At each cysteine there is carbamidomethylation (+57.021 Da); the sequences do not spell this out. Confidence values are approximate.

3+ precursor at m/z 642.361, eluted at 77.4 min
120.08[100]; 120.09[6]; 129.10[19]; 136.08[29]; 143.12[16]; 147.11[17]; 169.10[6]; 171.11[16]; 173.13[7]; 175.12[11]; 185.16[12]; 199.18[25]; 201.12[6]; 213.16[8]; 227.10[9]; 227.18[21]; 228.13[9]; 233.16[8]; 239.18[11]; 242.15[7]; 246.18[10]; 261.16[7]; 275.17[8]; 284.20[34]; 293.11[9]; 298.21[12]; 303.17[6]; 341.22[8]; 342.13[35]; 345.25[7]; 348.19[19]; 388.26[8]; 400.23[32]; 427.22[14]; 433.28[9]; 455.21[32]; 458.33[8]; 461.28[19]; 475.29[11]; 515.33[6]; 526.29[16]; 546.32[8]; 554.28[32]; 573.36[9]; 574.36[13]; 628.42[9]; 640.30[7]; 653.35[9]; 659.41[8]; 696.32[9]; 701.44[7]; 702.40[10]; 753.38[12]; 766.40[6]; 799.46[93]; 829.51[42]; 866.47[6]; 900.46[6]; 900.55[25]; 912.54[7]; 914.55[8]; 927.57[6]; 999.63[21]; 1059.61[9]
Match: ILAYLYEFLPEDIVVK
Confidence: almost certain
PTMs: none
Matched intensity: 63%
Backbone bonds with an ion: 13 of 15
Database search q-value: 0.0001
Protein match: tRNA pseudouridine synthase A (truA, A0A857DMH0)
Residues: 71-86
Protein's organism: Dehalobacter restrictus
Order taken from the database: Y6-E7
Interpreted peaks: {"120.08": "imm F", "129.10": "y1-H2O", "136.08": "imm Y", "147.11": "y1", "173.13": "y3++", "185.16": "int(IV-CO)", "199.18": "a2", "213.16": "int(IV)", "227.10": "int(PE)", "227.18": "b2", "233.16": "int(FL-CO)", "246.18": "y2", "261.16": "int(FL)", "293.11": "int(YE)", "298.21": "b3", "342.13": "int(PED)", "345.25": "y3", "348.19": "int(LAY)", "400.23": "y7++", "433.28": "a4", "455.21": "int(LPED)", "458.33": "y4", "461.28": "b4", "554.28": "int(PEDIV)", "573.36": "y5", "574.36": "b5", "653.35": "int(PEDIVV)", "702.40": "y6", "799.46": "y7", "866.47": "b7", "912.54": "y8", "1059.61": "y9"}
Probably co-isolated: GLIVAGLLASLAGK/2 at m/z 641.91, with b2 171.11, y3 275.17, b3 284.20, y4 388.26, y5 475.29, y6 546.32, y7 659.41, y9 829.51, y10 900.55, y11 999.63

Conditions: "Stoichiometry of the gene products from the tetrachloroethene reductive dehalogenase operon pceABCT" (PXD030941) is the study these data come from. The specimen is from Dehalobacter restrictus. The protein sample was treated with trypsin for digestion. Acquisition details: instrument Orbitrap Exploris 480, fragmentation HCD.